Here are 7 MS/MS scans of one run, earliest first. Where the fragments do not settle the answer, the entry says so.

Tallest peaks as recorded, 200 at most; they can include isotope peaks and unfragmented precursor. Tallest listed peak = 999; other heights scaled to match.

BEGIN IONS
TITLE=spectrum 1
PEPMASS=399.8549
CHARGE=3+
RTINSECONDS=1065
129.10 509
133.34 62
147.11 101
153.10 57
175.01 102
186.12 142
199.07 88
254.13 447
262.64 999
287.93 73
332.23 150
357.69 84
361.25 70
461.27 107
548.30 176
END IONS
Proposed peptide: KAEGS[+79.9663]PSEGKK, 0.95
Fragment assignments: 129.10 is y1-H2O, 147.11 is y1, 332.23 is y3, 357.69 is y7-H3PO4++, 461.27 is y4, 548.30 is y5

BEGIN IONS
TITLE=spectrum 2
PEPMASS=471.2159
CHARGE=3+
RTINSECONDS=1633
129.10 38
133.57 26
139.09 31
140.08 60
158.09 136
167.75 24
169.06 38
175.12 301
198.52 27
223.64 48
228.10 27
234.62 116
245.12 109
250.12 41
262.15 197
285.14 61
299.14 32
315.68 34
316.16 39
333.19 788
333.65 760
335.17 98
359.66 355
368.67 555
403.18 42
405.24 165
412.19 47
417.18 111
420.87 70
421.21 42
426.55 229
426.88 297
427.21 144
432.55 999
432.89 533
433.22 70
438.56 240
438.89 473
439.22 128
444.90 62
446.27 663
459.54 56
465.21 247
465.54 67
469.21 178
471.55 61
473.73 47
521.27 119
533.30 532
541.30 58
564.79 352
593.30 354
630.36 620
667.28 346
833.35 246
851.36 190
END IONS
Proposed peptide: QGSGRES[+79.9663]PSLASR, 0.98
Fragment assignments: 158.09 is a2, 169.06 is b2-NH3, 175.12 is y1, 223.64 is y4++, 234.62 is b5-H2O++, 245.12 is a3, 262.15 is y2, 299.14 is b6-H2O++, 315.68 is y6++, 316.16 is y3-NH3, 333.19 is y3, 438.56 is precursor-H3PO4+++, 446.27 is y4, 465.21 is precursor-H2O+++, 469.21 is b5-NH3, 521.27 is y10-H3PO4++, 533.30 is y5, 564.79 is y11-H3PO4++, 593.30 is y12-H3PO4++, 630.36 is y6

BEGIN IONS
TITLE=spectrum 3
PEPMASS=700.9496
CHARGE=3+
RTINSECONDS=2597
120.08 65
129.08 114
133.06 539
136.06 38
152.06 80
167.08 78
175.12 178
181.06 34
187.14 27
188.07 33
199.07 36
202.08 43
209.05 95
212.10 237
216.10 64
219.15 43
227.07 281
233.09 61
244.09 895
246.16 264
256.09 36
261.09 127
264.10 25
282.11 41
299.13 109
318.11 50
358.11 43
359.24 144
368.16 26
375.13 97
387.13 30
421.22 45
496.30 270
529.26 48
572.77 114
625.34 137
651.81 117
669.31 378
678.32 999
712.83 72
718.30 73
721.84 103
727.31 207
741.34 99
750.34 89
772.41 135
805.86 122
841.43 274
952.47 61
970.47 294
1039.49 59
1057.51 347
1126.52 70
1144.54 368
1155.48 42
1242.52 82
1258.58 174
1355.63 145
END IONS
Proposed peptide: DQMEGSPNSSES[+79.9663]FEHIAR, 0.99
Fragment assignments: 120.08 is immonium F, 175.12 is y1, 202.08 is internal-NS, 212.10 is internal-PN, 216.10 is a2, 227.07 is b2-NH3, 233.09 is internal-ME-CO, 244.09 is b2, 246.16 is y2, 261.09 is internal-ME, 299.13 is internal-SPN, 318.11 is internal-MEG, 358.11 is b3-NH3, 359.24 is y3, 375.13 is b3, 421.22 is y7-H3PO4++, 496.30 is y4, 529.26 is y9-H3PO4++, 572.77 is y10-H3PO4++, 625.34 is y5, 678.32 is y12-H3PO4++, 718.30 is y12-H2O++, 721.84 is y13-H3PO4++, 727.31 is y12++, 750.34 is y14-H3PO4++, 772.41 is y6, 841.43 is y7-H3PO4, 970.47 is y8-H3PO4, 1057.51 is y9-H3PO4, 1144.54 is y10-H3PO4, 1155.48 is y9, 1242.52 is y10, 1258.58 is y11-H3PO4, 1355.63 is y12-H3PO4

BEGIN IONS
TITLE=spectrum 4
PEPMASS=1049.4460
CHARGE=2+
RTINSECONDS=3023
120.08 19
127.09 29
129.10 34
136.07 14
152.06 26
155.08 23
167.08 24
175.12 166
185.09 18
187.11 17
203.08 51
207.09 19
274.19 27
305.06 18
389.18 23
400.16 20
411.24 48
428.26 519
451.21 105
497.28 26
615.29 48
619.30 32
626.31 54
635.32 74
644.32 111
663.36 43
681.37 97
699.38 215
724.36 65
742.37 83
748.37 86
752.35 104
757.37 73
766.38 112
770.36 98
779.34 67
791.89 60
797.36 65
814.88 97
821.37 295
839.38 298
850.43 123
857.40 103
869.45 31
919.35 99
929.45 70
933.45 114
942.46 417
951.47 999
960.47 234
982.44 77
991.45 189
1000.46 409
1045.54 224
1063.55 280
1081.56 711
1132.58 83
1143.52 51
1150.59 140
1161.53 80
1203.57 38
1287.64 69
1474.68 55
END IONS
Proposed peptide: AMVS[+79.9663]PFHSPPSTPSS[+79.9663]PGVR, 0.65; AMVS[+79.9663]PFHSPPST[+79.9663]PSSPGVR, 0.20; AMVS[+79.9663]PFHSPPS[+79.9663]TPSSPGVR, 0.10
Fragment assignments under the best match: 120.08 is immonium F, 175.12 is y1, 203.08 is b2, 274.19 is y2, 411.24 is y4-NH3, 428.26 is y4, 497.28 is y5-H3PO4, 615.29 is b6-H3PO4, 644.32 is y13-H3PO4++, 681.37 is y7-H3PO4, 752.35 is b7-H3PO4, 766.38 is y15-H3PO4++, 779.34 is y7, 839.38 is b8-H3PO4, 869.45 is y9-H3PO4, 919.35 is b8-H2O, 1000.46 is precursor-H3PO4++, 1063.55 is y11-H3PO4, 1143.52 is y11-H2O, 1150.59 is y12-H3PO4, 1161.53 is y11, 1287.64 is y13-H3PO4

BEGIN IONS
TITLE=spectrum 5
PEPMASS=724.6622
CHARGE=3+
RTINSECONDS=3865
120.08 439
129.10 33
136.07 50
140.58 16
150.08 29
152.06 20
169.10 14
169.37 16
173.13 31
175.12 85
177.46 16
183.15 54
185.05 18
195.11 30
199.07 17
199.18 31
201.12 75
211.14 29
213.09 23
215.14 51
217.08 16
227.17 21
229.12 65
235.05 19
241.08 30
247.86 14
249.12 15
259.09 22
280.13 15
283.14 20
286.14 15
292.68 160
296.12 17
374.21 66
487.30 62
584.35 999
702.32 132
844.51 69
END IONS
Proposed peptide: LLSSES[+79.9663]EDEEEFIPLAQR, 0.30; LLSS[+79.9663]ESEDEEEFIPLAQR, 0.30; LLS[+79.9663]SESEDEEEFIPLAQR, 0.30
Fragment assignments under the best match: 120.08 is immonium F, 173.13 is internal-LS-CO, 175.12 is y1, 183.15 is internal-IP-CO, 199.07 is internal-SE-H2O, 199.18 is a2, 201.12 is internal-LS, 211.14 is internal-IP, 217.08 is internal-SE, 227.17 is b2, 241.08 is internal-EE-H2O, 259.09 is internal-EE, 286.14 is y2-NH3, 292.68 is y5++, 374.21 is y3, 487.30 is y4, 584.35 is y5, 844.51 is y7

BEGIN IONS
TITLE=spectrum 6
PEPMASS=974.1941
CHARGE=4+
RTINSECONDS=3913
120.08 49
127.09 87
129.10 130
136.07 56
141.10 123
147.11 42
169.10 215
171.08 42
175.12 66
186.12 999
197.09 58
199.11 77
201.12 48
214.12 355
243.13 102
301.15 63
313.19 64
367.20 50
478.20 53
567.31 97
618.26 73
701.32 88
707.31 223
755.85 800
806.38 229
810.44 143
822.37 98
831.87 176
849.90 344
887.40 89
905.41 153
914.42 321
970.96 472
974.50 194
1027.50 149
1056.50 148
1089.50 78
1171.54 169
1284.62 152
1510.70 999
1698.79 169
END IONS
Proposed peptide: NVSTGS[+79.9663]AENEEKSEVQAIIESTPELDMDKDLSGYK, 0.35; NVSTGSAENEEKS[+79.9663]EVQAIIESTPELDMDKDLSGYK, 0.35; NVST[+79.9663]GSAENEEKSEVQAIIESTPELDMDKDLSGYK, 0.15
Fragment assignments under the best match: 129.10 is y1-H2O, 136.07 is immonium Y, 147.11 is y1, 186.12 is a2, 197.09 is b2-NH3, 199.11 is internal-TP, 201.12 is internal-LS, 214.12 is b2, 301.15 is b3, 313.19 is internal-QAI, 367.20 is y3, 567.31 is y5, 755.85 is y13++, 806.38 is y14++, 810.44 is y7, 849.90 is y15++, 905.41 is y16-H2O++, 914.42 is y16++, 970.96 is y17++, 1027.50 is y18++, 1056.50 is y9, 1171.54 is y10, 1284.62 is y11, 1510.70 is y13, 1698.79 is y15

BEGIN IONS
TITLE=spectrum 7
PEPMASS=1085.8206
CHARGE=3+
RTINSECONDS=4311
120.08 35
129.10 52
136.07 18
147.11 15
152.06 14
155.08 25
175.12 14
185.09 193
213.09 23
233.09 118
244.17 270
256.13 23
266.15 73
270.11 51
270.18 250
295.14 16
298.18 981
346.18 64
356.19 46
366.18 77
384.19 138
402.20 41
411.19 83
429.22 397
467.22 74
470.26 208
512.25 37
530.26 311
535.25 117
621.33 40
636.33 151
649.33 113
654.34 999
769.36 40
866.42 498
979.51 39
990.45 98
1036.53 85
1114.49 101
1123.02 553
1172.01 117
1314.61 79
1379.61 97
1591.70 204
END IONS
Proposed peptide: [+42.0106]-AALMTPGTGAPPAPGDFSGEGS[+79.9663]QGLPDPSPEPK, 0.65; [+42.0106]-AALMTPGTGAPPAPGDFS[+79.9663]GEGSQGLPDPSPEPK, 0.25
Fragment assignments under the best match: 120.08 is immonium F, 129.10 is y1-H2O, 147.11 is y1, 155.08 is internal-PG, 185.09 is b2, 213.09 is internal-PD, 233.09 is internal-MT, 244.17 is y2, 256.13 is internal-TPG, 266.15 is internal-APP, 270.11 is internal-PGD, 270.18 is a3, 298.18 is b3, 346.18 is internal-LMT, 384.19 is internal-PGTGA, 411.19 is internal-PSPE, 429.22 is b4, 470.26 is y4, 512.25 is b5-H2O, 530.26 is b5, 535.25 is internal-PPAPGD, 636.33 is y6-H2O, 654.34 is y6, 866.42 is y8, 979.51 is y9, 990.45 is y20-H3PO4++, 1036.53 is y10, 1123.02 is y23-H3PO4++, 1172.01 is y23++, 1314.61 is y28-H3PO4++

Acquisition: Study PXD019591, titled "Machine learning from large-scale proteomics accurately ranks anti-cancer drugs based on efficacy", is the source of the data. The sample derives from Homo sapiens. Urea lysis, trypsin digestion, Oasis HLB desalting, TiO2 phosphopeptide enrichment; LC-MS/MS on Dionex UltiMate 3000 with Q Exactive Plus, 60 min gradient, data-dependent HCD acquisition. Recorded for this sample: material: cancer cell line. Protein cleavage by trypsin. These spectra were measured on Q Exactive Plus.